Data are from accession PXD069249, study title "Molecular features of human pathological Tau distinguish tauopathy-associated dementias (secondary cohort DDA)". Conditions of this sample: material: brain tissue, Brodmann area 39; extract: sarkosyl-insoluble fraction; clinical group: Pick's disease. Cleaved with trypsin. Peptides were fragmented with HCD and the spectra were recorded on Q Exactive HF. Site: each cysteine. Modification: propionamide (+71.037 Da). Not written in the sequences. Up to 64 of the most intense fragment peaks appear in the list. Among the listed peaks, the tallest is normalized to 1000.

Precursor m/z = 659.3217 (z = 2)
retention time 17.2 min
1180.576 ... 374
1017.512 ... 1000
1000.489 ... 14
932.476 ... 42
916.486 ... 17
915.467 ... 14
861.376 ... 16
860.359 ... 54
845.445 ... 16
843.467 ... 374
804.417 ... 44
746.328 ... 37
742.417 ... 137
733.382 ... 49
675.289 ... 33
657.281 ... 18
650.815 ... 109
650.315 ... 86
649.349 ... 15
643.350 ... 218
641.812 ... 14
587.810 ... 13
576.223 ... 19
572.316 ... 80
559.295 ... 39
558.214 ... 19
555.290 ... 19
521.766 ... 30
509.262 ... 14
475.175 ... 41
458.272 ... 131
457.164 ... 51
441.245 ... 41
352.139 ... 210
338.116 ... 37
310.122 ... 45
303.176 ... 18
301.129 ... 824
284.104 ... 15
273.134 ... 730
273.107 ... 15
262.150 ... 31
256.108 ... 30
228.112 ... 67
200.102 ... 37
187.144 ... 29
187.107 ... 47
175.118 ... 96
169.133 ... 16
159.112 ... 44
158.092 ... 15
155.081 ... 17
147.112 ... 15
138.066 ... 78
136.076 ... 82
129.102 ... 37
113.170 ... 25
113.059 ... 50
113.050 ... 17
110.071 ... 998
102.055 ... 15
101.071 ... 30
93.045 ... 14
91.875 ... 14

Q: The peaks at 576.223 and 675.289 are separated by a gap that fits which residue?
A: Observed difference: 99.066. Matching residue: valine (V). Residue mass: 99.068.

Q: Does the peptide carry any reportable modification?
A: The answer is no.

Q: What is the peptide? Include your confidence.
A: HYCTVANPVSR (confidence 99%)

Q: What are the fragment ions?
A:
mz,ion
110.071,Imm-H
136.076,Imm-Y
158.092,y(1)-NH3
159.112,internal VS-CO
175.118,y(1)
187.107,internal VS
262.150,y(2)
273.134,a(2)
301.129,b(2)
310.122,internal YC-CO
338.116,internal YC
441.245,y(4)-NH3
457.164,b(3)-H2O
458.272,y(4)
475.175,b(3)
509.262,y(9) 2+
555.290,y(5)-NH3
558.214,b(4)-H2O
572.316,y(5)
576.223,b(4)
643.350,y(6)
650.315,parent-H2O 2+
650.815,parent-H2O 2+ isotope
657.281,b(5)-H2O
675.289,b(5)
742.417,y(7)
746.328,b(6)
843.467,y(8)
1000.489,y(9)-NH3
1017.512,y(9)
1180.576,y(10)

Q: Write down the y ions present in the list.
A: y1, y2, y4, y5, y6, y7, y8, y9 and y10.

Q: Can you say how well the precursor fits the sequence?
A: Compared with the calculated m/z (659.3221), the error amounts to -0.5 ppm.

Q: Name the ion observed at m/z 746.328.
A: m/z 746.328 = b(6); the first 6 residues (HYCTVA), charge 1+.